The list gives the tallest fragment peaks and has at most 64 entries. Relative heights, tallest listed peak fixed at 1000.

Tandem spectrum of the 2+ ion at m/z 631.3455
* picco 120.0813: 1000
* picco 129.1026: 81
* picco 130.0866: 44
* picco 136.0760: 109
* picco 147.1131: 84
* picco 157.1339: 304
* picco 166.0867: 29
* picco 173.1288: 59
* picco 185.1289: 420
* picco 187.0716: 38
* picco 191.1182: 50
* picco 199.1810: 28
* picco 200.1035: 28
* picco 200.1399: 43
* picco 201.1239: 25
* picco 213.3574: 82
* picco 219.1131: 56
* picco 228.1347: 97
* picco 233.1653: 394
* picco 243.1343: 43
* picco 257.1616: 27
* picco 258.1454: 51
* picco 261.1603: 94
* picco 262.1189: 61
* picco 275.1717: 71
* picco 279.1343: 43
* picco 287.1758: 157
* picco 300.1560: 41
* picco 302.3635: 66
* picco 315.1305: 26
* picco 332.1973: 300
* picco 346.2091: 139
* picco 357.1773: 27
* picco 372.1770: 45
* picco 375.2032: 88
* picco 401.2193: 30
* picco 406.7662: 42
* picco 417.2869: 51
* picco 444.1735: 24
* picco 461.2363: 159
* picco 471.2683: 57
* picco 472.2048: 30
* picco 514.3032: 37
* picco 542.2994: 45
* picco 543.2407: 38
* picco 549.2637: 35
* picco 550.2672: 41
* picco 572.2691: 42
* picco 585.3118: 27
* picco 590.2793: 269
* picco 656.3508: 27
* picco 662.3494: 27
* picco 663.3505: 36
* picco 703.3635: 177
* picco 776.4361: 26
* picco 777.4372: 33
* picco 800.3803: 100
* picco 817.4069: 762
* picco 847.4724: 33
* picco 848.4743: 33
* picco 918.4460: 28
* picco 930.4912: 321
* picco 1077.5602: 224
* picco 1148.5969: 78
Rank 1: LAFINIEDAQK
Reliability: very strong
Could also be: none
Modifications: none; Elemental formula: C57H92N14O18; Monoisotopic mass: 1260.6714 Da; Mass error: +4.0 ppm; Explained intensity: 81%; Bond coverage: 10 of 10; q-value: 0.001; Order taken from the database: none
Fragment matches: {"147.1131": "y1", "275.1717": "y2", "346.2091": "y3", "461.2363": "y4", "590.2793": "y5", "703.3635": "y6", "817.4069": "y7", "930.4912": "y8", "1077.5602": "y9", "1148.5969": "y10", "185.1289": "b2", "332.1973": "b3", "129.1026": "y1-H2O", "130.0866": "y1-NH3", "257.1616": "y2-H2O", "258.1454": "y2-NH3", "572.2691": "y5-H2O", "800.3803": "y7-NH3", "542.2994": "b5-NH3", "157.1339": "a2", "187.0716": "int DA", "191.1182": "int AF-CO", "200.1035": "int AQ", "200.1399": "int IN-CO", "219.1131": "int AF", "228.1347": "int IN", "233.1653": "int FI-CO", "243.1343": "int IE", "261.1603": "int FI", "315.1305": "int DAQ", "357.1773": "int NIE", "375.2032": "int FIN", "444.1735": "int EDAQ", "472.2048": "int NIED", "120.0813": "immonium F"}

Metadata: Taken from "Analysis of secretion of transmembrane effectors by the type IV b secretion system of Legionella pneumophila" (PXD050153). Biological source: Legionella pneumophila. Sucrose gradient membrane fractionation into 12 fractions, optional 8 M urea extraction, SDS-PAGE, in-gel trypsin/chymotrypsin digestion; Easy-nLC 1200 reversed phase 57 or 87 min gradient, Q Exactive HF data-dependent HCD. Protein cleavage by trypsin. Fragmentation type: HCD.